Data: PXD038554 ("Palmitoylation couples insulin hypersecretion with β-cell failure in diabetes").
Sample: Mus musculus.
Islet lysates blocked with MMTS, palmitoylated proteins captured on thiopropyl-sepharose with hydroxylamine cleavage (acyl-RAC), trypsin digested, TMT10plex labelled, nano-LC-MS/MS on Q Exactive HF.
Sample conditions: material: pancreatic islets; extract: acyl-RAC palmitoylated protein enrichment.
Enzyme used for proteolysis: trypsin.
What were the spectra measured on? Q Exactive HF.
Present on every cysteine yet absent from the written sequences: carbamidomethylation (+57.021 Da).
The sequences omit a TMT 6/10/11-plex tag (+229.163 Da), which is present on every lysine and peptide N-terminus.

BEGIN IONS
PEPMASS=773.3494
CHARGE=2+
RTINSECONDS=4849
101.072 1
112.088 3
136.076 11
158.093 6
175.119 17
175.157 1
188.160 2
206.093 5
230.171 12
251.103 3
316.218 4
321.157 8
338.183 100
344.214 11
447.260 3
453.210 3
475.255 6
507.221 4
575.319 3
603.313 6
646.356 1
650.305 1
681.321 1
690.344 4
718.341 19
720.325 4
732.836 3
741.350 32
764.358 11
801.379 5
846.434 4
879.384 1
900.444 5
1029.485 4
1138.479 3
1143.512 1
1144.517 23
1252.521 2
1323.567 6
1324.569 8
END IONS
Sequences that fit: {"NMQDM(ox)VEDYR": "99%"}
Modified residues: oxidation on M5 | Elemental formula: C60[13C]4H101N16[15N]O23S2 | Error: +2.6 ppm | Cleavages seen: 8 of 9
Interpreted peaks: imm. Q at 101.07; imm. R-NH3 at 112.09; imm. Y at 136.08; y1-NH3 at 158.09; y1 at 175.12; whole tag at 230.17; a1 at 316.22; y2-NH3 at 321.16; y2 at 338.18; b1 at 344.21; a2 at 447.26; y3 at 453.21; b2 at 475.26; a3 at 575.32; b3 at 603.31; y5 at 681.32; a4 at 690.34; b4 at 718.34; parent-CH4SO 2+ at 741.35; y6-CH4SO at 764.36; b5-CH4SO at 801.38; y7-CH4SO at 879.38; b6-CH4SO at 900.44; b7-CH4SO at 1029.49; y9-CH4SO at 1138.48; b8-CH4SO at 1144.52